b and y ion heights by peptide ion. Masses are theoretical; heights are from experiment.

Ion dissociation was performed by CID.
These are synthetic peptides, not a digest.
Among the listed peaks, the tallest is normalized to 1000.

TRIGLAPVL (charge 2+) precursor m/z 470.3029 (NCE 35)
```text
• 404.756/1000 "b8++"
• 612.383/880 "b6"
• 328.223/670 "y3"
• 355.221/530 "b7++"
• 808.504/360 "b8"
• 541.346/290 "b5"
• 399.260/260 "y4"
• 682.450/90 "y7"
• 258.156/60 "b2"
• 231.170/20 "y2"
• 371.240/20 "b3"
• 709.436/10 "b7"
```

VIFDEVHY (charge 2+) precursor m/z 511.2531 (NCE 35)
```text
• 809.346/1000 "y6"
• 213.160/250 "b2"
• 662.278/90 "y5"
• 405.177/60 "y6++"
• 360.228/30 "b3"
• 418.208/30 "y3"
• 319.140/20 "y2"
• 461.719/20 "y7++"
• 475.255/20 "b4"
• 547.251/20 "y4"
• 604.298/20 "b5"
• 922.430/20 "y7"
• 703.366/10 "b6"
```

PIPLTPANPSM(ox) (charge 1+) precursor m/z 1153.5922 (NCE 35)
```text
• 943.455/1000 "y9"
• 632.271/570 "y6"
• 804.461/250 "b8"
• 733.319/210 "y7"
• 988.546/60 "b10"
• 350.138/50 "y3"
• 464.181/50 "y4"
• 522.329/40 "b5"
• 690.419/40 "b7"
• 901.514/30 "b9"
```

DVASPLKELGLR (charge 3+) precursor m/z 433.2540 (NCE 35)
```text
• 542.330/1000 "y10++"
• 215.103/190 "b2"
• 414.769/130 "y7++"
• 345.224/120 "y3"
• 463.295/120 "y8++"
• 506.811/120 "y9++"
• 420.727/70 "b8++"
• 477.269/70 "b9++"
• 373.172/40 "b4"
• 175.119/30 "y1"
• 286.140/30 "b3"
• 356.205/20 "b7++"
• 358.227/20 "y6++"
• 470.225/20 "b5"
• 840.446/20 "b8"
• 288.203/10 "y2"
• 458.309/10 "y4"
• 505.779/10 "b10++"
• 562.322/10 "b11++"
```

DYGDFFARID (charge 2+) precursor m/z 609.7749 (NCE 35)
```text
• 543.256/1000 "b9++"
• 972.421/700 "b8"
• 621.336/690 "y5"
• 940.452/680 "y8"
• 486.714/650 "b8++"
• 474.267/520 "y4"
• 768.404/490 "y6"
• 403.230/380 "y3"
• 745.283/330 "b6"
• 816.320/290 "b7"
• 598.214/270 "b5"
• 451.146/260 "b4"
• 279.098/190 "b2"
• 247.129/180 "y2"
• 552.261/130 "y9++"
• 883.431/110 "y7"
• 1085.505/110 "b9"
• 470.730/60 "y8++"
• 336.119/50 "b3"
• 384.706/20 "y6++"
```

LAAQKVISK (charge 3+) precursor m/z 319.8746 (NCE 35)
```text
• 422.766/1000 "y8++"
• 387.248/967 "y7++"
• 185.128/198 "b2"
• 351.729/99 "y6++"
• 347.229/88 "y3"
• 574.392/55 "y5"
• 223.652/44 "y4++"
• 306.197/33 "b6++"
• 446.297/33 "y4"
• 147.113/22 "y1"
• 234.145/22 "y2"
• 287.700/22 "y5++"
• 384.224/22 "b4"
• 406.255/22 "b8++"
• 512.319/11 "b5"
```

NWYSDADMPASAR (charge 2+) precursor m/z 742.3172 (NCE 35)
```text
• 501.278/1000 "y5"
• 1183.505/730 "y11"
• 1020.441/620 "y10"
• 632.318/410 "y6"
• 464.193/340 "b3"
• 983.356/330 "b8"
• 301.130/260 "b2"
• 818.383/200 "y8"
• 933.409/190 "y9"
• 852.316/170 "b7"
• 685.296/110 "y12++"
• 666.252/100 "b5"
• 551.225/80 "b4"
• 333.188/50 "y3"
• 592.256/40 "y11++"
• 1151.446/40 "b10"
• 404.225/30 "y4"
• 747.345/30 "y7"
• 1309.515/30 "b12"
• 246.156/20 "y2"
• 316.663/20 "y6++"
• 1238.478/20 "b11"
```

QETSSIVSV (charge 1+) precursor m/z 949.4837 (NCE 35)
```text
• 745.373/1000 "b7"
• 646.304/554 "b6"
• 832.405/413 "b8"
• 692.383/283 "y7"
• 359.156/87 "b3"
• 533.220/76 "b5"
• 446.188/65 "b4"
• 591.335/43 "y6"
• 417.271/22 "y4"
• 504.303/22 "y5"
```

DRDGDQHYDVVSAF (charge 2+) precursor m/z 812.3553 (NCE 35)
```text
• 650.781/1000 "b11++"
• 601.247/899 "b10++"
• 729.816/722 "b13++"
• 694.297/456 "b12++"
• 551.713/405 "b9++"
• 559.211/240 "b5"
• 637.319/228 "y6"
• 1201.487/177 "b10"
• 987.391/152 "b8"
• 754.842/139 "y13++"
• 1102.418/139 "b9"
• 1300.555/127 "b11"
• 824.328/101 "b7"
• 687.269/89 "b6"
• 494.199/63 "b8++"
• 676.791/63 "y12++"
• 1065.500/63 "y9"
• 937.441/51 "y8"
• 387.162/38 "b3"
• 522.292/38 "y5"
• 619.278/38 "y11++"
• 423.224/25 "y4"
• 444.184/25 "b4"
• 1237.548/25 "y11"
• 324.155/13 "y3"
```

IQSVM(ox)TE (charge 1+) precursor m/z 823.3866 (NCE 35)
```text
• 582.244/1000 "y5"
• 396.144/840 "y3"
• 575.286/710 "b5"
• 676.333/370 "b6"
• 495.212/190 "y4"
• 710.303/180 "y6"
• 428.250/150 "b4"
• 249.108/120 "y2"
• 329.182/50 "b3"
• 242.150/40 "b2"
```

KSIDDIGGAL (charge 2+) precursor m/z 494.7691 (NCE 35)
```text
• 857.436/1000 "b9"
• 672.356/440 "b6"
• 429.222/410 "b9++"
• 786.399/370 "b8"
• 317.182/240 "y4"
• 729.378/190 "b7"
• 203.139/170 "y2"
• 430.266/120 "y5"
• 559.272/120 "b5"
• 660.320/90 "y7"
• 444.245/80 "b4"
• 260.160/70 "y3"
• 545.293/70 "y6"
• 329.218/60 "b3"
• 773.404/40 "y8"
• 393.703/30 "b8++"
• 216.134/20 "b2"
• 365.193/10 "b7++"
```

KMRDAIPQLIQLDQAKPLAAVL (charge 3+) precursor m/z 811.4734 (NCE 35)
```text
• 1101.625/1000 "b20++"
• 761.924/388 "b13++"
• 925.519/358 "b16++"
• 861.472/343 "b15++"
• 583.381/328 "y6"
• 711.476/269 "y7"
• 746.958/269 "y14++"
• 1066.106/269 "b19++"
• 704.411/254 "b12++"
• 715.392/239 "b6"
• 647.869/179 "b11++"
• 859.514/149 "y16++"
• 1030.588/149 "b18++"
• 358.200/134 "b6++"
• 527.297/134 "b9++"
• 690.417/134 "y13++"
• 825.953/119 "b14++"
• 1152.659/119 "y21++"
• 1025.599/105 "y10"
• 1087.139/105 "y20++"
• 782.513/90 "y8"
• 1151.159/90 "b21++"
• 1294.730/90 "b11"
• 1138.683/75 "y11"
• 910.572/60 "y9"
• 1266.742/60 "y12"
• 513.303/45 "y10++"
• 531.271/45 "b4"
• 940.503/45 "b8"
• 951.575/45 "y18++"
• 1166.671/45 "b10"
• 470.755/30 "b8++"
• 486.329/30 "y5"
• 569.845/30 "y11++"
• 602.308/30 "b5"
• 633.874/30 "y12++"
• 1053.587/30 "b9"
• 1379.826/30 "y13"
• 302.207/15 "y3"
• 373.245/15 "y4"
• 455.790/15 "y9++"
• 1009.088/15 "y19++"
```

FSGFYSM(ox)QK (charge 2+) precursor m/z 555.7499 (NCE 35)
```text
• 876.392/1000 "y7"
• 672.302/990 "y5"
• 509.239/480 "y4"
• 439.198/280 "b4"
• 235.108/250 "b2"
• 819.371/190 "y6"
• 963.424/170 "y8"
• 602.261/160 "b5"
• 482.216/120 "y8++"
• 292.129/110 "b3"
• 964.387/110 "b8"
• 422.207/100 "y3"
• 275.171/40 "y2"
• 336.655/30 "y5++"
• 410.189/30 "y6++"
• 689.293/20 "b6"
• 836.328/20 "b7"
```